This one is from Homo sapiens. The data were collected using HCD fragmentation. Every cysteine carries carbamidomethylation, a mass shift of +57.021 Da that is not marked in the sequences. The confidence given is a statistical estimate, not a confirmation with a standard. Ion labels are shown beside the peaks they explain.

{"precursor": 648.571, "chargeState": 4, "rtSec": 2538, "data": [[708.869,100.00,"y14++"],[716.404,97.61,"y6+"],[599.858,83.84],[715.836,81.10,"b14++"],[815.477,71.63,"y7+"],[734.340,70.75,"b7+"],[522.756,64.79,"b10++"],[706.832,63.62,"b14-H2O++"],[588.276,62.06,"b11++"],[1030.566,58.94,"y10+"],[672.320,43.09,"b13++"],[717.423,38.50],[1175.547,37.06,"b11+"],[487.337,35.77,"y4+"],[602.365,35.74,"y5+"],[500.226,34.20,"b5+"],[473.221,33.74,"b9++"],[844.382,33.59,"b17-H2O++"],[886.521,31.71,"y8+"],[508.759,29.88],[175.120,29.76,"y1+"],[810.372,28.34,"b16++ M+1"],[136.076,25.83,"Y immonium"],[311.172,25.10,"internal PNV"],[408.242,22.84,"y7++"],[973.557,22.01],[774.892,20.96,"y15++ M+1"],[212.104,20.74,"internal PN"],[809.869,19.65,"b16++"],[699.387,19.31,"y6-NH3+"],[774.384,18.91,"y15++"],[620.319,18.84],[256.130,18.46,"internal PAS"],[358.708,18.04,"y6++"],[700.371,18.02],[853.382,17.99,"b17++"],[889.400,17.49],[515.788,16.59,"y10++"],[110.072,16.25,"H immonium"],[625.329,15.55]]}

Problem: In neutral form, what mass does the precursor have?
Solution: Result 2590.255 Da; calc: (m/z − 1.00728) × 4.

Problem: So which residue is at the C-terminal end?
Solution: That is arginine (R).

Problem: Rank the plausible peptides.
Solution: YGAHAPHPNVMPASMGSAVNDALKR
Confidence: almost certain, 99%

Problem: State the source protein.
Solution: Homeobox protein Meis2 (MEIS2, O14770), residues 51 to 75.

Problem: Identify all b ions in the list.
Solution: b5, b7, b9, b10, b11, b13, b14, b16 and b17.

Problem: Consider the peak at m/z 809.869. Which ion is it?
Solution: The peak at m/z 809.869 is assigned to b16++, which represents the first 16 residues (YGAHAPHPNVMPASMG), charge 2+.

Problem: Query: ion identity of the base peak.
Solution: Ion: y14++. m/z: 708.869. Corresponds to the last 14 residues (PASMGSAVNDALKR), charge 2+.